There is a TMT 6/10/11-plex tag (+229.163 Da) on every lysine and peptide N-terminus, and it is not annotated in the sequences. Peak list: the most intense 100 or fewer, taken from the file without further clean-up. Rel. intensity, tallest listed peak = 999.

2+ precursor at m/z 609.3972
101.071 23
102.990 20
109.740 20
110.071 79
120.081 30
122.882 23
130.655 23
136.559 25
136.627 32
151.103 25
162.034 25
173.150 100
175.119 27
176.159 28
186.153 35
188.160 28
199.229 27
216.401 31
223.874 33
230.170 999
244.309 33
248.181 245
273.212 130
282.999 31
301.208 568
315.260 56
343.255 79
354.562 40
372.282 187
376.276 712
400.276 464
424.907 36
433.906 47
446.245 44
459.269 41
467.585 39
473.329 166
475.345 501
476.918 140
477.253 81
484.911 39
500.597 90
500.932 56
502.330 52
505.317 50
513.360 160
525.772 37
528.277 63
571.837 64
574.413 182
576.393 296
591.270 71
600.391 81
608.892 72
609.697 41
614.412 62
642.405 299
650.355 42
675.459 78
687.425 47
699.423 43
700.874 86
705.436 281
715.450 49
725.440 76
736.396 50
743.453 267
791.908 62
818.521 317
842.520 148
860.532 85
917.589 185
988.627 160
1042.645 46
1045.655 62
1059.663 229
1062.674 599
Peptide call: AVLETVK
Confidence: 0.99
Alternative assignments: none
Mods: only the fixed ones
Theoretical neutral mass: 1216.7797 Da
Mass error: +0.1 ppm
Explained intensity: 58%
Organism: Canis lupus
Measured neutral mass: 1216.780 Da
Order taken from the database: none
Interpreted peaks: 376.276 is y1, 475.345 is y2, 576.393 is y3, 705.436 is y4, 818.521 is y5, 917.589 is y6, 301.208 is b1, 400.276 is b2, 513.360 is b3, 642.405 is b4, 743.453 is b5, 842.520 is b6, 687.425 is y4-H2O, 725.440 is b5-H2O, 273.212 is a1, 372.282 is a2, 614.412 is a4, 600.391 is parent-H2O++, 230.170 is whole tag

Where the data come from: Sample origin: Canis lupus familiaris. Sample details: strain: MDCK-II. The protease here was trypsin. The peptides were measured on Orbitrap Fusion Lumos.